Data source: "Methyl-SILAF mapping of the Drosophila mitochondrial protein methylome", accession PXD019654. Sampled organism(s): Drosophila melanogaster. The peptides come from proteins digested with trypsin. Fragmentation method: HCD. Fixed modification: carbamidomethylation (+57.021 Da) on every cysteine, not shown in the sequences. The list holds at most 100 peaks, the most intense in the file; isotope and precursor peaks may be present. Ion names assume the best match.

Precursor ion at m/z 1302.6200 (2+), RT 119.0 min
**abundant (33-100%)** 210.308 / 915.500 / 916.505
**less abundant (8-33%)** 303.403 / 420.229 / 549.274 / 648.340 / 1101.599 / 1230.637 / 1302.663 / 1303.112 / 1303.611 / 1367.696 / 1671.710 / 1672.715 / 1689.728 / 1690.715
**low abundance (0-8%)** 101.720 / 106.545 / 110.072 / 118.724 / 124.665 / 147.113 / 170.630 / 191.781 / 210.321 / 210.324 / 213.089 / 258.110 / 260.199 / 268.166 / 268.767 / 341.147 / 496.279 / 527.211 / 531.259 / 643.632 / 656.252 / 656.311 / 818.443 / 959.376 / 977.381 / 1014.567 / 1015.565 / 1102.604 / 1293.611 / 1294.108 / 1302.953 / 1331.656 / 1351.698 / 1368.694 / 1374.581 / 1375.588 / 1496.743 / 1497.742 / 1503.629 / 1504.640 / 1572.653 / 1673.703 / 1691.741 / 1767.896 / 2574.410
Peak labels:
ion	m/z
y1 +K	147.113
y2 +L	260.199
y3 +C	420.229
y4 +E	549.274
y5 +V	648.340
y7 +GI	818.443
y8 +P	915.500
y9 +V	1014.567
y10 +S	1101.599
y11 +E	1230.637
y12 +H	1367.696
y13 +E	1496.743
y16 +SAL	1767.896
b2 +EQ	258.110
b12	1374.581
b13 +E	1503.629
b15 +SV	1689.728
y4-H2O	531.259
b3-H2O	341.147
b5-H2O	527.211
b6-H2O	656.252
b9-H2O	977.381
b14-H2O	1572.653
b15-H2O	1671.710
p-H2O 2+	1293.611
int PGI	268.166
int PGIVE	496.279
int PGIVEC	656.311
imm(H)	110.072
y8 isotope	916.505
y9 isotope	1015.565
y10 isotope	1102.604
p-H2O 2+ isotope	1294.108
y12 isotope	1368.694
b12 isotope	1375.588
y13 isotope	1497.742
b13 isotope	1504.640
b15-H2O isotope	1672.715
Top candidate: EQTEGEYSALEHESVPGIVECLK - near certain
Calculated mass: 2603.2061 Da; Share of listed intensity explained: 62%; From protein: Isocitric dehydrogenase subunit beta (Idh3b, Q9VD58); Species: Drosophila melanogaster; Measured neutral mass: 2603.225 Da; Order not shown by the fragments: E1-Q2, T3-Y7, S8-L10, G17-I18